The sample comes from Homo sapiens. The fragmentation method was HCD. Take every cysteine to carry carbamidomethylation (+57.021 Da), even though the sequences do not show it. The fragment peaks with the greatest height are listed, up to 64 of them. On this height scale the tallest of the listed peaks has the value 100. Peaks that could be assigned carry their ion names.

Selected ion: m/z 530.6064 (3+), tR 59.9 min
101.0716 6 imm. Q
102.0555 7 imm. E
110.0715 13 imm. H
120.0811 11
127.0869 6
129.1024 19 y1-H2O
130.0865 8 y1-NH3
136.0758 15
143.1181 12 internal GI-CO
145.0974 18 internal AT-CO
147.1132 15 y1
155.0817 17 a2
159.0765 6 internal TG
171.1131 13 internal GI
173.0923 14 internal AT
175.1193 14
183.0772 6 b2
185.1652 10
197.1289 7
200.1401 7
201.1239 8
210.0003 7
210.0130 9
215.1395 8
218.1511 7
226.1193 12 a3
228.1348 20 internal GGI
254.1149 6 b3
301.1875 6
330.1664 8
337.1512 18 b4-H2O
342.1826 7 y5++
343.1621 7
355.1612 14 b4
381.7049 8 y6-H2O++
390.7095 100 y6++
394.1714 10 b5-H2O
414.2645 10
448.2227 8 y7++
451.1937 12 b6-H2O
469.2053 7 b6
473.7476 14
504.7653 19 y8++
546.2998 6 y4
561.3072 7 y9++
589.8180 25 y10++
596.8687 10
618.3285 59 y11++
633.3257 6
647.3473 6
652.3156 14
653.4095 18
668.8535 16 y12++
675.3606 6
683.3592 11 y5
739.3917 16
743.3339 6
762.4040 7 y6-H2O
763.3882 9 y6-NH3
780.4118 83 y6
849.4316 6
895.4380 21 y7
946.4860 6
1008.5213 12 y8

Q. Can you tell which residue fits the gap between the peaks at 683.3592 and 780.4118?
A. Here the gap is 97.0526, a match for proline (P) with its residue mass of 97.0528.

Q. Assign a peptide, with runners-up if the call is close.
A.
1. (pyro)-QAATGGIIDPHRNEK: very high, 99%

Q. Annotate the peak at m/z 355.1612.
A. m/z 355.1612 is b4: the first 4 residues (QAAT), charge 1+.

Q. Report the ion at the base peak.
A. m/z 390.7095 is due to y6++, that is, the last 6 residues (PHRNEK), charge 2+.